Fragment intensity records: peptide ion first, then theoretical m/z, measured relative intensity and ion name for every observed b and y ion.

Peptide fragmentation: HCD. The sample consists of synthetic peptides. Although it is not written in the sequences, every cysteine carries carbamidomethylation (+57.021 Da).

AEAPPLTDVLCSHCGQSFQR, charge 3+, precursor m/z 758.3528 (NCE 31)
175.12:14 (y(1))
201.09:52 (b(2))
272.12:13 (b(3))
303.18:3 (y(2))
510.23:8 (y(8) 2+)
537.28:4 (y(4))
633.76:7 (y(10) 2+)
665.34:3 (y(5))
690.30:12 (y(11) 2+)
722.36:20 (y(6))
739.84:17 (y(12) 2+)
797.35:14 (y(13) 2+)
847.87:41 (y(14) 2+)
882.39:32 (y(7))
904.41:18 (y(15) 2+)
952.94:100 (y(16) 2+)
1001.47:70 (y(17) 2+)
1019.45:9 (y(8))
1036.99:11 (y(18) 2+)
1106.48:14 (y(9))
1266.51:16 (y(10))
1379.59:13 (y(11))

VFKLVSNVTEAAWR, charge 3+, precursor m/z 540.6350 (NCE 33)
175.12:14 (y(1))
216.62:2 (y(3) 2+)
247.14:7 (b(2))
361.20:13 (y(2))
367.19:3 (y(6) 2+)
375.24:3 (b(3))
394.74:4 (b(7) 2+)
432.24:25 (y(3))
444.27:1 (b(8) 2+)
488.32:10 (b(4))
494.79:2 (b(9) 2+)
503.27:69 (y(4))
587.39:8 (b(5))
632.32:79 (y(5))
674.42:4 (b(6))
687.38:6 (y(12) 2+)
733.36:100 (y(6))
760.91:2 (y(13) 2+)
788.47:24 (b(7))
832.43:7 (y(7))
887.53:7 (b(8))
946.47:2 (y(8))
1033.51:3 (y(9))
1132.57:3 (y(10))
1245.66:2 (y(11))

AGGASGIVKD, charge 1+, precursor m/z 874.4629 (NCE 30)
186.09:6 (b(3))
257.12:12 (b(4))
262.14:30 (y(2))
344.16:13 (b(5))
361.21:42 (y(3))
401.18:64 (b(6))
474.29:10 (y(4))
514.26:100 (b(7))
531.31:21 (y(5))
613.33:57 (b(8))
618.35:23 (y(6))
746.40:13 (y(8))
803.43:9 (y(9))

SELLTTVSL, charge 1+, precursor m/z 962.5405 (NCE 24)
217.08:4 (b(2))
219.13:6 (y(2))
318.20:4 (y(3))
330.17:34 (b(3))
419.25:9 (y(4))
443.25:35 (b(4))
520.30:37 (y(5))
544.30:50 (b(5))
633.38:16 (y(6))
645.35:51 (b(6))
744.41:100 (b(7))
746.47:8 (y(7))
831.45:42 (b(8))

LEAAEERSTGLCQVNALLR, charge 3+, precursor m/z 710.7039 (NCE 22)
175.12:4 (y(1))
243.13:27 (b(2))
288.20:1 (y(2))
314.17:6 (b(3))
385.21:2 (b(4))
401.29:2 (y(3))
407.25:1 (y(7) 2+)
487.27:11 (y(8) 2+)
514.25:2 (b(5))
572.32:2 (y(10) 2+)
579.29:5 (b(11) 2+)
586.37:15 (y(5))
659.31:9 (b(12) 2+)
685.44:8 (y(6))
723.34:9 (b(13) 2+)
744.41:2 (y(13) 2+)
772.87:11 (b(14) 2+)
799.39:2 (b(7))
808.93:6 (y(14) 2+)
813.49:11 (y(7))
829.89:2 (b(15) 2+)
865.41:6 (b(16) 2+)
873.45:21 (y(15) 2+)
908.97:21 (y(16) 2+)
944.49:100 (y(17) 2+)
973.52:9 (y(8))
987.47:3 (b(9))
1009.01:15 (y(18) 2+)
1044.50:4 (b(10))
1157.58:8 (b(11))
1317.61:1 (b(12))

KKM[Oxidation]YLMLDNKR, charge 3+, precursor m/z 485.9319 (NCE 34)
129.10:100 (b(2) 2+)
175.12:55 (y(1))
209.13:19 (y(3) 2+)
257.20:6 (b(2))
266.65:6 (y(4) 2+)
284.15:2 (b(4) 2+)
303.21:9 (y(2))
323.19:18 (y(5) 2+)
340.69:5 (b(5) 2+)
388.71:10 (y(6) 2+)
404.23:3 (b(3))
406.21:3 (b(6) 2+)
417.26:48 (y(3))
445.25:5 (y(7) 2+)
462.76:1 (b(7) 2+)
520.27:2 (b(8) 2+)
526.78:3 (y(8) 2+)
532.28:94 (y(4))
567.30:7 (b(4))
600.30:3 (y(9) 2+)
641.34:1 (b(10) 2+)
645.37:86 (y(5))
664.35:8 (y(10) 2+)
680.38:9 (b(5))
776.41:42 (y(6))
811.42:6 (b(6))
889.49:7 (y(7))
1039.53:2 (b(8))
1052.56:5 (y(8))

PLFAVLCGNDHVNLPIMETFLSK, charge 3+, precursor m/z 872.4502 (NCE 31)
147.11:7 (y(1))
211.14:100 (b(2))
234.14:20 (y(2))
347.23:13 (y(3))
358.21:44 (b(3))
429.25:60 (b(4))
494.30:10 (y(4))
528.32:31 (b(5))
533.29:10 (y(9) 2+)
595.34:11 (y(5))
612.80:14 (b(11) 2+)
641.40:9 (b(6))
662.33:6 (b(12) 2+)
719.35:19 (b(13) 2+)
724.39:7 (y(6))
764.91:5 (y(13) 2+)
775.89:13 (b(14) 2+)
801.43:5 (b(7))
855.43:9 (y(7))
907.96:11 (y(16) 2+)
968.51:5 (y(8))
987.97:28 (y(17) 2+)
1044.52:50 (y(18) 2+)
1065.56:55 (y(9))
1094.05:28 (y(19) 2+)
1129.57:24 (y(20) 2+)
1178.65:7 (y(10))
1203.10:46 (y(21) 2+)
1259.65:10 (y(22) 2+)
1292.69:17 (y(11))
1550.78:7 (b(14))